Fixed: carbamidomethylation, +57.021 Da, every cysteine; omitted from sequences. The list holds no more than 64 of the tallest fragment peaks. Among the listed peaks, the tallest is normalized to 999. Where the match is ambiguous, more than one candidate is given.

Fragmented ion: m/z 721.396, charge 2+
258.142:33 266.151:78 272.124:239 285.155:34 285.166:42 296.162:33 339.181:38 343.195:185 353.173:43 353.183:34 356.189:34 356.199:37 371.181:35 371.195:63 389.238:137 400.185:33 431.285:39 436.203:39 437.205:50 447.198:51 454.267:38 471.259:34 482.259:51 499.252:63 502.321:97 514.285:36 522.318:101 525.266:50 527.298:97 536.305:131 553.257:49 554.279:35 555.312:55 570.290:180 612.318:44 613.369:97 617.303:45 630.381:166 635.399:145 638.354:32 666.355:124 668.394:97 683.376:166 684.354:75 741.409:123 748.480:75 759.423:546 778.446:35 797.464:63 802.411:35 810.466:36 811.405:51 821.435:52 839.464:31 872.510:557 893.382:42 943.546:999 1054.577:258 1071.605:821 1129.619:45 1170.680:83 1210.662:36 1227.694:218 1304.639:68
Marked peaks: y3+ +LEK = 389.24, y4+ +L = 502.32, y5+ +Q = 630.38, y6+ +E = 759.42, y7+ +I = 872.51, y8+ +A = 943.55, y9+ +Q = 1071.61, y9++ = 536.31, y10+ +V = 1170.68, y11+ +G = 1227.69, b3+ +DVG = 272.12, b4+ +V = 371.20, b5+ +Q = 499.25, b6+ +A = 570.29, b7+ +I = 683.38, y2-H2O+ = 258.14, y6-H2O+ = 741.41, y9-NH3+ = 1054.58, y9-H2O++ = 527.30, y11-NH3+ = 1210.66, b4-H2O+ = 353.18, b6-NH3+ = 553.26, b7-NH3+ = 666.36, a4+ = 343.20, a5+ = 471.26, int(GVQ) = 285.16
Best candidate: DVGVQAIEQLLEK (prob. 99%)
Modifications: none; Elemental formula: C63H108N16O22; Monoisotopic mass: 1440.7824 Da; Matched intensity: 73%; Cleavages seen: 9 of 12; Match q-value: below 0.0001; Residues the ladder does not order: D1-V2, L11-K13

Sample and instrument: Derived from Adineta vaga. Experimental condition: material: whole animal soluble protein extract. The sample was digested using trypsin. Acquisition was done on timsTOF Pro.